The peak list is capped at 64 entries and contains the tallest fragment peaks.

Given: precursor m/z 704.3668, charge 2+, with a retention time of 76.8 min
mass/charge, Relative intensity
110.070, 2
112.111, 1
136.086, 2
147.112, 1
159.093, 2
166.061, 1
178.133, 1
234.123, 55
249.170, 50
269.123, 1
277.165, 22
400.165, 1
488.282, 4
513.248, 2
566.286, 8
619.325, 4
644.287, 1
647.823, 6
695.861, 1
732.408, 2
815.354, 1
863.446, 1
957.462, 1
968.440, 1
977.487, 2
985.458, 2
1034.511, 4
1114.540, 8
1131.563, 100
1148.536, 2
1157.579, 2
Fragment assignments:
y1: 147.112
y5: 488.282
y6: 619.325
y7: 732.408
y8: 863.446
y10: 1034.511
y11: 1131.563
y11^2: 566.286
b2: 277.165
b11: 1148.536
y11-17: 1114.540
a1: 112.111
a2: 249.170
p-17^2: 695.861
PGN internal: 269.123
PGNM internal: 400.165
PGNML internal: 513.248
PGNMLM internal: 644.287
immonium H: 110.070
Proposed sequence: (+26.02)-IHPGNMLMGNGLK (weak, 60%)
Neutral mass: 1406.719 Da

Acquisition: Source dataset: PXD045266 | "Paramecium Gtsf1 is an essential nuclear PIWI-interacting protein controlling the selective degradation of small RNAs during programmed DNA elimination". Derived from Paramecium triaurelia. Sample details: strain: 51; material: whole cells; time: about 1.5 h before onset of autogamy; extract: anti-FLAG immunoprecipitation. Digestion enzyme: trypsin. Instrument | LTQ Orbitrap Elite.